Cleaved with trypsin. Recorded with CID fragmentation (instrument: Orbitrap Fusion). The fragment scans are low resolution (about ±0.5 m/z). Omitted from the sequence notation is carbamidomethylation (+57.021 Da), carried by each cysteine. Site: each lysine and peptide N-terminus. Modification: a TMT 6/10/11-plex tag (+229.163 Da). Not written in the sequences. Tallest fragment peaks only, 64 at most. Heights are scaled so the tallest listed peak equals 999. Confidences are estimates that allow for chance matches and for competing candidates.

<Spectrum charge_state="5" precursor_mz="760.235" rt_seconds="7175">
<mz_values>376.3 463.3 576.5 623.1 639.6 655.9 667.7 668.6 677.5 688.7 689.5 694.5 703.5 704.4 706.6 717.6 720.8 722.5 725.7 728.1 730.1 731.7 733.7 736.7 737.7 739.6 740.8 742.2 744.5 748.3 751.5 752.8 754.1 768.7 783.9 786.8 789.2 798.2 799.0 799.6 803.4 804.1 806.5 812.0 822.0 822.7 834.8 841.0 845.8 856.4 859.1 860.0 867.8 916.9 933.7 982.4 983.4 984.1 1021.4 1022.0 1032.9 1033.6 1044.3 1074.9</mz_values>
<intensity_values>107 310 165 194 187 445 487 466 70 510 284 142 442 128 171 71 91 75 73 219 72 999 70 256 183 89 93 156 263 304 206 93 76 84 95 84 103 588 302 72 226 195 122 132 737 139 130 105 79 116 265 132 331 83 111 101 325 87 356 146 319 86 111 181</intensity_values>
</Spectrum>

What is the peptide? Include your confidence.
KKPALVSIPEDVVQAEAGGM(ox)HTVCLSK (confidence 99%)

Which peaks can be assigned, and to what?
376.3 [y1], 463.3 [y2], 576.5 [y3], 703.5 [y11^2+], 706.6 [b7^2+], 731.7 [b14^3+], 798.2 [b16^3+], 803.4 [y13^2+], 822.0 [b17^3+], 867.8 [y14^2+], 916.9 [y15^2+ or a2], 933.7 [b11^2+], 983.4 [b12^2+], 1021.4 [b23^3+], 1032.9 [b13^2+], 1074.9 [b24^3+]

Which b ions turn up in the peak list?
b7, b11, b12, b13, b14, b16, b17, b23 and b24.

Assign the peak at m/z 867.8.
The peak at m/z 867.8 is the ion y14^2+, which here means the last 14 residues (QAEAGGMHTVCLSK), charge 2+.